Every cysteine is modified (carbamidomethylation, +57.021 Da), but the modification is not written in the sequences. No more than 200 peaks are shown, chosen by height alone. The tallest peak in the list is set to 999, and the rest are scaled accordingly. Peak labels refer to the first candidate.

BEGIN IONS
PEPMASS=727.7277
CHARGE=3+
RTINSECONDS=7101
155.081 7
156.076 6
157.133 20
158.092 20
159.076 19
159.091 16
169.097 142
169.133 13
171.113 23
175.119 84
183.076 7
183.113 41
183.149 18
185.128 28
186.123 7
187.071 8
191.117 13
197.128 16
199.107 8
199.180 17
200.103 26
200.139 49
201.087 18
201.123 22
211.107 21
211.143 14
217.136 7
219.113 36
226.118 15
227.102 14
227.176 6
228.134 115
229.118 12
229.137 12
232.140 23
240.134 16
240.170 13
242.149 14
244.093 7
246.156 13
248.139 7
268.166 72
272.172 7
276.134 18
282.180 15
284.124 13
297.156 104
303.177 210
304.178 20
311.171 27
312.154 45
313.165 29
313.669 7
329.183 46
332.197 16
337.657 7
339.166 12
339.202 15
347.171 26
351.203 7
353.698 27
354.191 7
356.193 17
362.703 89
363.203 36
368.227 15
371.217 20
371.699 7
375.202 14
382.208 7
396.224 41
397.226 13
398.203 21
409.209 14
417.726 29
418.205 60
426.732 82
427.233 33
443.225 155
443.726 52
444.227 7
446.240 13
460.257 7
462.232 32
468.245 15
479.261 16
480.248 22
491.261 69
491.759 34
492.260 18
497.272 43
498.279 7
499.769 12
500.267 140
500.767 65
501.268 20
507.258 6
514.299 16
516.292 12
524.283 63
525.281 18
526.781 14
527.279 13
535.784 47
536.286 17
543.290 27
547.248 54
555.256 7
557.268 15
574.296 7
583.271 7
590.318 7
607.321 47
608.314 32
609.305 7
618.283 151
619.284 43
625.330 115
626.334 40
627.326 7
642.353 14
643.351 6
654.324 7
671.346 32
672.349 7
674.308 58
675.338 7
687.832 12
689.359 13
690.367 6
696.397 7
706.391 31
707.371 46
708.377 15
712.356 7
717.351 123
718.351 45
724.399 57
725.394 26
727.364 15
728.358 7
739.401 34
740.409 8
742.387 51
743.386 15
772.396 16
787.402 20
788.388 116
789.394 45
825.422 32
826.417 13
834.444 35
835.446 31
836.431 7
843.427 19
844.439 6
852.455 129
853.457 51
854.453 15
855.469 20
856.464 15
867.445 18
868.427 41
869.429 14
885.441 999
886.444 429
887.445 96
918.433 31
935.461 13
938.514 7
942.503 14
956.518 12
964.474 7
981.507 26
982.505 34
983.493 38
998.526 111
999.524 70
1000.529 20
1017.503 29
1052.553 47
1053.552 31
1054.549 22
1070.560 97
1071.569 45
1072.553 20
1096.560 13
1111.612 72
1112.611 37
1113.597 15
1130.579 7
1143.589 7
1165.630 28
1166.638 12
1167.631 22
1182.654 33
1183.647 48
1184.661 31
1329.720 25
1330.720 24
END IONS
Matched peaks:
157.13 → internal-AL-CO
158.09 → y1-NH3
159.08 → internal-DA-CO
169.10 → internal-PA
175.12 → y1
183.08 → internal-AE-H2O
183.11 → internal-VT-H2O
183.15 → internal-LP-CO
185.13 → internal-AL
187.07 → internal-DA
191.12 → internal-FA-CO
199.11 → internal-TP
199.18 → internal-LL-CO
200.10 → internal-AQ
200.14 → a2
201.09 → internal-AE
201.12 → internal-VT
211.11 → b2-NH3
211.14 → internal-LP
219.11 → internal-FA
227.18 → internal-LL
228.13 → b2
229.14 → b2 iso1
232.14 → y2
242.15 → internal-AVA
244.09 → internal-DAG
248.14 → internal-QF-CO
268.17 → internal-PAV
276.13 → internal-QF
282.18 → internal-LPA
297.16 → internal-PAQ
303.18 → y3
304.18 → y3 iso1
311.17 → b3-H2O
312.15 → b3-NH3
329.18 → b3
332.20 → internal-FAL
339.20 → internal-PAVA
347.17 → internal-QFA
356.19 → internal-QVQ
375.20 → internal-VQF
396.22 → internal-PAQV
397.23 → internal-PAQV iso1
398.20 → internal-TPAQ
409.21 → b4-NH3
418.21 → y4
427.23 → internal-AQVQ
443.23 → y9 2+
443.73 → y9 2+ iso1
444.23 → y9 2+ iso2
446.24 → internal-VQFA
460.26 → internal-QFAL
468.25 → internal-PAVAE
479.26 → b5-H2O
480.25 → b5-NH3
497.27 → b5
498.28 → b5 iso1
499.77 → y10 2+
524.28 → internal-PAQVQ
525.28 → internal-PAQVQ iso1
547.25 → y5
583.27 → internal-PAVAED
607.32 → b6-H2O
618.28 → y6
619.28 → y6 iso1
625.33 → b6
626.33 → b6 iso1
706.39 → b7-H2O
707.37 → b7-NH3
708.38 → b7-NH3 iso1
717.35 → y7
718.35 → y7 iso1
724.40 → b7
788.39 → y8
789.39 → y8 iso1
834.44 → b8-H2O
835.45 → b8-H2O iso1
852.46 → b8
853.46 → b8 iso1
854.45 → b8 iso2
885.44 → y9
886.44 → y9 iso1
887.45 → y9 iso2
981.51 → b9-H2O
982.51 → b9-NH3
998.53 → y10
999.52 → y10 iso1
1000.53 → y10 iso2
1052.55 → b10-H2O
1053.55 → b10-H2O iso1
1054.55 → b10-H2O iso2
1070.56 → b10
1071.57 → b10 iso1
1111.61 → y11
1112.61 → y11 iso1
1165.63 → b11-H2O
1166.64 → b11-H2O iso1
1182.65 → y12
1183.65 → b11
1184.66 → b11 iso1
1329.72 → y13
1330.72 → y13 iso1
Sequence: QVTPAQVQFALLPAVAEDAGR, 0.99
Molecular formula: C97H157N27O30
Precursor error: +1.1 ppm
Intensity explained: 74%
Cleavages seen: 18 of 20
Protein: Histidine phosphotransferase ChpT C-terminal domain-containing protein (SPO1983, Q5LRY7)
Observed mass: 2180.161 Da
Residues whose order the peaks leave open: Q1-V2, P4-A5
Probable second peptide in the scan: VAETAPEGSVLLVMLPDTGER (3+, m/z 728.71): b2 171.11, y4 462.23, y6 674.31, y8 918.43, y9 1017.50, y10 1130.58, b12 1167.63

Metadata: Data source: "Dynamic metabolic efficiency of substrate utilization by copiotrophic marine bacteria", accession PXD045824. The study covers Alteromonas macleodii and Ruegeria pomeroyi DSS-3. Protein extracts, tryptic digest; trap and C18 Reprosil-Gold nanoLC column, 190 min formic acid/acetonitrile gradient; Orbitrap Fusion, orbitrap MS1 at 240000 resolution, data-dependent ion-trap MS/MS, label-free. Experimental condition: strain: DSS-3; material: cells; medium: glucose + acetate. Protease for the digest: trypsin. Note that the instrument was Orbitrap Fusion.